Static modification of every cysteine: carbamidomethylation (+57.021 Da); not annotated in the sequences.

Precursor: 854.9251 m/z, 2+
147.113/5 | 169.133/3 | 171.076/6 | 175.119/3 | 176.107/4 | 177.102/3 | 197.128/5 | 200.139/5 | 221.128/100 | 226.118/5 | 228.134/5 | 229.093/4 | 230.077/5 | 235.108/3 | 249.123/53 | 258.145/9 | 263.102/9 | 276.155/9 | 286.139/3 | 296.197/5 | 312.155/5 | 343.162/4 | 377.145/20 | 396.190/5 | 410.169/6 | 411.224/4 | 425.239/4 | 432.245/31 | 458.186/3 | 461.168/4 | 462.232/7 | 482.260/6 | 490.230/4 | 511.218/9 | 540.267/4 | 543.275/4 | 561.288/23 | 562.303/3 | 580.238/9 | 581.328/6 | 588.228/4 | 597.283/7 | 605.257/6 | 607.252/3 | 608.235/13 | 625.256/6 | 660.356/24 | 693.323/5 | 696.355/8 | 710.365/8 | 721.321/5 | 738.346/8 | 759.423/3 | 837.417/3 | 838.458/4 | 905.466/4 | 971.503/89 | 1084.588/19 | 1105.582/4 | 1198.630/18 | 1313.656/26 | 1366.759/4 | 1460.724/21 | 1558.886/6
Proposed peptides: {"TFFDNIDPVVEGVEK": "near certain, 99%"}
Calculated mass: 1707.8356 Da | Source protein: F-ATPase gamma subunit (CELE_Y69A2AR.18, Q95XJ0) | Position in protein: 75-89 | Neutral mass: 1707.836 Da
What each peak is:
147.113/5 <y1> | 169.133/3 <int. PV-CO> | 171.076/6 <unassigned> | 175.119/3 <unassigned> | 176.107/4 <unassigned> | 177.102/3 <unassigned> | 197.128/5 <int. PV> | 200.139/5 <int. NI-CO> | 221.128/100 <a2> | 226.118/5 <unassigned> | 228.134/5 <int. NI> | 229.093/4 <unassigned> | 230.077/5 <int. DN> | 235.108/3 <int. FD-CO> | 249.123/53 <b2> | 258.145/9 <y2-H2O> | 263.102/9 <int. FD> | 276.155/9 <y2> | 286.139/3 <int. VEG> | 296.197/5 <int. PVV> | 312.155/5 <int. DPV> | 343.162/4 <int. DNI> | 377.145/20 <int. FDN> | 396.190/5 <b3> | 410.169/6 <int. FFD> | 411.224/4 <int. DPVV> | 425.239/4 <int. IDPV> | 432.245/31 <y4> | 458.186/3 <int. DNID> | 461.168/4 <unassigned> | 462.232/7 <unassigned> | 482.260/6 <int. PVVEG> | 490.230/4 <int. FDNI> | 511.218/9 <b4> | 540.267/4 <unassigned> | 543.275/4 <y5-H2O> | 561.288/23 <y5> | 562.303/3 <unassigned> | 580.238/9 <unassigned> | 581.328/6 <int. PVVEGV> | 588.228/4 <unassigned> | 597.283/7 <unassigned> | 605.257/6 <unassigned> | 607.252/3 <b5-H2O> | 608.235/13 <b5-NH3> | 625.256/6 <b5> | 660.356/24 <y6> | 693.323/5 <unassigned> | 696.355/8 <unassigned> | 710.365/8 <unassigned> | 721.321/5 <b6-NH3> | 738.346/8 <b6> | 759.423/3 <y7> | 837.417/3 <unassigned> | 838.458/4 <unassigned> | 905.466/4 <unassigned> | 971.503/89 <y9> | 1084.588/19 <y10> | 1105.582/4 <unassigned> | 1198.630/18 <y11> | 1313.656/26 <y12> | 1366.759/4 <unassigned> | 1460.724/21 <y13> | 1558.886/6 <unassigned>

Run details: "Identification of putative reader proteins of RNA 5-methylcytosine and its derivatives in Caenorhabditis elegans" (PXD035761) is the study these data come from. Taxon: Caenorhabditis elegans. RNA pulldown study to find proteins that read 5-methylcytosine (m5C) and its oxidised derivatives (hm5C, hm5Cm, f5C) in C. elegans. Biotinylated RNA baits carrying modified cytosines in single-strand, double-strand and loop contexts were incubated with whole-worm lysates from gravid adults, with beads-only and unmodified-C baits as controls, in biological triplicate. Recorded for this sample: material: whole worm lysate, RNA bait pulldown; time: gravid adult; medium: NGM plates with E. coli HB101. Protease for the digest: trypsin. Instrument used: Q Exactive. Note that fragments of known charge are reported as if singly charged.